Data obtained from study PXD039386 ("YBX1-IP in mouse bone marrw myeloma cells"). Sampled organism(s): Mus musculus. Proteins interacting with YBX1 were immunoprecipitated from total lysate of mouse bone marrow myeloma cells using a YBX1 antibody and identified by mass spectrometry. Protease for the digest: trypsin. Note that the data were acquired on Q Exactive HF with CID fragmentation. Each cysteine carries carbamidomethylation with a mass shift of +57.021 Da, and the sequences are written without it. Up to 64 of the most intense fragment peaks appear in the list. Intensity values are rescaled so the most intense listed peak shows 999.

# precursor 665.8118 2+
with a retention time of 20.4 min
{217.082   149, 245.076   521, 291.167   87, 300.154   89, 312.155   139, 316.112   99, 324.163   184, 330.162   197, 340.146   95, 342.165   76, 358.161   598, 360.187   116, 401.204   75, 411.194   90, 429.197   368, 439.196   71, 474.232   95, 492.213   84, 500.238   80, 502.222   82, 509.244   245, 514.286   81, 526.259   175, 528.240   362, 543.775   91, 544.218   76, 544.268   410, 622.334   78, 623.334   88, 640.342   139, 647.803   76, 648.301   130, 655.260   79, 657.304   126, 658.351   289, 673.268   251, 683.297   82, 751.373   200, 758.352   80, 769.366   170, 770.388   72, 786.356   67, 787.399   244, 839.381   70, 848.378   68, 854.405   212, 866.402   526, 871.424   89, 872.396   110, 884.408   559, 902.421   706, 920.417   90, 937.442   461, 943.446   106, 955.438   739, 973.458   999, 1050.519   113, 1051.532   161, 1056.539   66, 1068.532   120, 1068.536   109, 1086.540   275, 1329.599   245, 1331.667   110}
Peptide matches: {"DELADEIANS[Dehydrated]SGK": 0.80, "DELADEIANSS[Dehydrated]GK": 0.05}
Localization is not certain.
Protein: Myosin-9 (Myh9, Q8VDD5); Residues: 1704-1716
Assignments, taking the likeliest candidate:
  217.082 a2
  245.076 b2
  291.167 y3
  300.154 LAD internal
  316.112 ADE internal
  330.162 a3
  340.146 b3-H2O
  358.161 b3
  360.187 y4
  401.204 a4
  411.194 b4-H2O
  429.197 b4
  474.232 y5
  528.240 y6-NH3
  543.775 y11++
  544.218 b5
  640.342 y7-H2O
  655.260 b6-H2O
  657.304 precursor-NH3++
  658.351 y7
  673.268 b6
  758.352 a7
  786.356 b7
  787.399 y8
  839.381 b8-H2O
  884.408 y9-H2O
  902.421 y9
  955.438 y10-H2O
  973.458 y10
  1068.532 y11-H2O
  1086.540 y11